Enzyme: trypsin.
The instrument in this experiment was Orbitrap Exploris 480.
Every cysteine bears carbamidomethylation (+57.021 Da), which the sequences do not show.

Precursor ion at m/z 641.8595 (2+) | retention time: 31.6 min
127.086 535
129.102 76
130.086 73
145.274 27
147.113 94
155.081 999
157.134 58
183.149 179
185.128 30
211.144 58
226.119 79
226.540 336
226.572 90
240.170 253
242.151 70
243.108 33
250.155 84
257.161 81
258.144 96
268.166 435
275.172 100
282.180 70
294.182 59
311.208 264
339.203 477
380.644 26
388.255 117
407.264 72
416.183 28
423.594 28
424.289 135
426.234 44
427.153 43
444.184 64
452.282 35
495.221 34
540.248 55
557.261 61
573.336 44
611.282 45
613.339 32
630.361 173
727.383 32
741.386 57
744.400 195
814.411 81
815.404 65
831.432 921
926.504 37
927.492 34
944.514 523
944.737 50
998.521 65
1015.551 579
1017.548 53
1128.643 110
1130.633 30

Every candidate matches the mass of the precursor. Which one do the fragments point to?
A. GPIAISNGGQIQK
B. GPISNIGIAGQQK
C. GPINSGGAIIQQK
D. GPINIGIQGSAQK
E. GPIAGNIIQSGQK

Option: A; peptide: GPIAISNGGQIQK.

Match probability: 0.99
Fragment ions: 155.081 (b2) | 831.432 (y8) | 1015.551 (y10) | 127.086 (a2) | 944.514 (y9) | 339.203 (b4) | 268.166 (b3) | 311.208 (a4) | 240.170 (a3) | 744.400 (y7) | 183.149 (int. PI-CO) | 630.361 (y6) | 424.289 (a5) | 388.255 (y3) | 1128.643 (y11) | 275.172 (y2) | 258.144 (y2-NH3) | 147.113 (y1) | 250.155 (b3-H2O) | 257.161 (y2-H2O) | 814.411 (y8-NH3) | 129.102 (y1-H2O) | 130.086 (y1-NH3) | 242.151 (int. QI) | 282.180 (int. PIA) | 998.521 (y10-NH3) | 211.144 (int. PI) | 157.134 (int. IA-CO) | 573.336 (y5) | 926.504 (y9-H2O) | 452.282 (b5) | 927.492 (y9-NH3) | 243.108 (int. GGQ) | 185.128 (int. IA)